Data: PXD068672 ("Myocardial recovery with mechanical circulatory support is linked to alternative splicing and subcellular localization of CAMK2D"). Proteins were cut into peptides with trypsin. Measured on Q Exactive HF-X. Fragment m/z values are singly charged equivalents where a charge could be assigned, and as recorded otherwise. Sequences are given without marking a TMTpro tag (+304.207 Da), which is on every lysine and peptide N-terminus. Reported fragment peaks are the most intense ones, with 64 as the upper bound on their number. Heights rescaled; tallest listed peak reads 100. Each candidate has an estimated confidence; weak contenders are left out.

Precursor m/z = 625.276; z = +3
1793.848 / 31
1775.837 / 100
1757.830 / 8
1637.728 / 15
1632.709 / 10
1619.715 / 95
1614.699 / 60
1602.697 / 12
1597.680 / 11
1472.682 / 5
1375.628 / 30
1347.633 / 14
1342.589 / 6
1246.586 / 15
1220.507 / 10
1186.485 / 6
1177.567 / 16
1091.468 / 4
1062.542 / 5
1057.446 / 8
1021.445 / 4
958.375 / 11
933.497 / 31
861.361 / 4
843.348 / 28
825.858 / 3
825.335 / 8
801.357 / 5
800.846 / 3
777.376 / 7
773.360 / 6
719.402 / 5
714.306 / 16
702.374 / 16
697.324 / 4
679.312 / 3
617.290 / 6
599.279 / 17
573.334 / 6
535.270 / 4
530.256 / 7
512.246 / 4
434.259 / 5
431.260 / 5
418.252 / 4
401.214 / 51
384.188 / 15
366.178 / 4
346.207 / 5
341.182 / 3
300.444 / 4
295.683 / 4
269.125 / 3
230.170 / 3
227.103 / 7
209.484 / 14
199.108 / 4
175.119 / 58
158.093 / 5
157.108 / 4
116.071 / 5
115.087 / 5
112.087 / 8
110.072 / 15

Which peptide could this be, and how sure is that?
EREVDEDS[+79.9663]EPER
Confidence: 99%
Alternatives: none in contention

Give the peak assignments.
112.087 imm(R-NH3); 157.108 y1-H2O; 158.093 y1-NH3; 175.119 y1; 199.108 int(EP-CO); 227.103 int(EP); 295.683 b2 2+; 384.188 y3-NH3; 401.214 y3; 434.259 b1; 512.246 y4-H2O; 530.256 y4; 573.334 b2-NH3; 599.279 y5-H3PO4; 702.374 b3-NH3; 714.306 y6-H3PO4; 719.402 b3; 843.348 y7-H3PO4; 933.497 b5; 958.375 y8-H3PO4; 1057.446 y9-H3PO4; 1062.542 b6; 1177.567 b7; 1186.485 y10-H3PO4; 1246.586 b8-H3PO4; 1342.589 y11-H3PO4; 1375.628 b9-H3PO4; 1472.682 b10-H3PO4

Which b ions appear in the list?
b1, b2, b3, b5, b6 and b7.

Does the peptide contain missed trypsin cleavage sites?
No cut occurred after R2, so the count is 1.